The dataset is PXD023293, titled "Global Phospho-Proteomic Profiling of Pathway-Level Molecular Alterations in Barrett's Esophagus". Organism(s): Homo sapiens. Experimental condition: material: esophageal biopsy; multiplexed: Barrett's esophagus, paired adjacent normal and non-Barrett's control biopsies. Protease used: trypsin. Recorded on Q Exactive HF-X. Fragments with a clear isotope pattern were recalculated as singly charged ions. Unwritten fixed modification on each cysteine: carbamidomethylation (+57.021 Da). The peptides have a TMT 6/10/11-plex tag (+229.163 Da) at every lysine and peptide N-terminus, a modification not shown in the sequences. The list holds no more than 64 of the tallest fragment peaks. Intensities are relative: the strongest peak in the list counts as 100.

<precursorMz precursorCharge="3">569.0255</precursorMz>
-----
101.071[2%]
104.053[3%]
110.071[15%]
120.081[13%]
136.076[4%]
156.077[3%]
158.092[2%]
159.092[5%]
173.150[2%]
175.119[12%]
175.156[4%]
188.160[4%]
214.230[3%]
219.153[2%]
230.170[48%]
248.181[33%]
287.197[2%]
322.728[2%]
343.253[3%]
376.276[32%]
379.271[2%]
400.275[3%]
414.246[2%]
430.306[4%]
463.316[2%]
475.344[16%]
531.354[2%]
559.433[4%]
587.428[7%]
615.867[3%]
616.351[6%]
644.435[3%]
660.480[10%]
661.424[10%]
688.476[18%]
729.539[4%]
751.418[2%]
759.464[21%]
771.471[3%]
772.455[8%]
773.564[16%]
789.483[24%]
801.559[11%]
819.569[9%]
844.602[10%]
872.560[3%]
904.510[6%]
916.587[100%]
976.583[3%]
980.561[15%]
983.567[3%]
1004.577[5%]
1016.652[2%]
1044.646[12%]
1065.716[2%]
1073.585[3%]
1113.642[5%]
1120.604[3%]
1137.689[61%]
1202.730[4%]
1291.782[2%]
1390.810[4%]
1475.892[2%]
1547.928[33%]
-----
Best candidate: KTIN[Deamidated]QWVK
Chance of being right: 99%
Modifications: deamidation on N4
Molecular formula: C71[13C]12H136N15[15N]3O19
Calculated monoisotopic mass: 1704.0543 Da
Precursor error: +0.2 ppm
Bond coverage: 7 of 7
Observed mass: 1704.055 Da
Fragment ions: y1 = 376.276 | y2 = 475.344 | y3 = 661.424 | y4 = 789.483 | y5 = 904.510 | b1 = 587.428 | b2 = 688.476 | b3 = 801.559 | b4 = 916.587 | b5 = 1044.646 | b6^2+ = 615.867 | y4-H2O = 771.471 | y4-NH3 = 772.455 | a1 = 559.433 | a2 = 660.480 | a3 = 773.564 | a5 = 1016.652 | Imm-Q = 101.071 | Imm-W = 159.092 | intact tag = 230.170